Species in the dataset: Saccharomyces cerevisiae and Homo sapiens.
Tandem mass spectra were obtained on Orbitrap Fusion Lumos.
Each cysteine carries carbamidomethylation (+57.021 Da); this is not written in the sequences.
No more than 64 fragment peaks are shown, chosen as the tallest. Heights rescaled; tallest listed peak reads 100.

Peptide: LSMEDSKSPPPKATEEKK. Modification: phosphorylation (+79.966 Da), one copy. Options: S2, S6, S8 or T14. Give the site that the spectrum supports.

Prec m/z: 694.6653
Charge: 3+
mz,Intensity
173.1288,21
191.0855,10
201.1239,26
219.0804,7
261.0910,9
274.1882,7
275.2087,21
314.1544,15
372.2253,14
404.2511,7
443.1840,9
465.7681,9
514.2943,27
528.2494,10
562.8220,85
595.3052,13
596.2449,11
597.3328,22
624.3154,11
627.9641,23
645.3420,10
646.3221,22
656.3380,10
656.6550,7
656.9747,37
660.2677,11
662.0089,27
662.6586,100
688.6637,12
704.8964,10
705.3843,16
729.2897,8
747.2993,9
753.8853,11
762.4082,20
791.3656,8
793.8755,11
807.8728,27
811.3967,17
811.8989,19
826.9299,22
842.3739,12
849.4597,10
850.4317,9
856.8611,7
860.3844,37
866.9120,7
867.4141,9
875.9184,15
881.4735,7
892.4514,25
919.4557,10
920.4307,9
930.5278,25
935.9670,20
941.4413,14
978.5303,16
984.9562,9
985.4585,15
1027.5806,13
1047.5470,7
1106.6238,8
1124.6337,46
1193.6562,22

Modification at S8 explains y11++ at 646.3221 and b7+ at 791.3656; modification at S6 does not. S8 fits b2+ at 201.1239, y11++ at 646.3221 and y14++ at 811.3967; the alternative, S2, fails to. The evidence from y9++ at 514.2943, y10++ at 562.8220 and y10+ at 1124.6337 fits S8 and not T14. The modification sits at S8, so the peptide is LSMEDSKS[Phospho]PPPKATEEKK.

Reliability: confident
Ion assignments: y2+ (275.21), y3+ (404.25), y6+ (705.38), y8+ (930.53), y8++ (465.77), y9+ (1027.58), y9++ (514.29), y10+ (1124.63), y10++ (562.82), y11++ (646.32), y13++ (753.89), y14++ (811.40), y15++ (875.92), y16++ (941.44), y16+++ (627.96), y17++ (984.96), y17+++ (656.97), b2+ (201.12), b7+ (791.37), y10-H2O+ (1106.62), y11-H3PO4+ (1193.66), y11-H3PO4++ (597.33), y13-H3PO4++ (704.90), y14-H3PO4++ (762.41), y15-H3PO4++ (826.93), y15-H2O++ (866.91), y15-NH3++ (867.41), y16-H3PO4++ (892.45), y17-H3PO4++ (935.97), b3-H2O+ (314.15), b8-H3PO4+ (860.38), b17-H3PO4++ (919.46), a2+ (173.13), precursor-H3PO4+++ (662.01), precursor-H2O+++ (688.66), internal-SM-CO (191.09), internal-SM (219.08), internal-ME (261.09), y14++ iso1 (811.90), y17++ iso1 (985.46)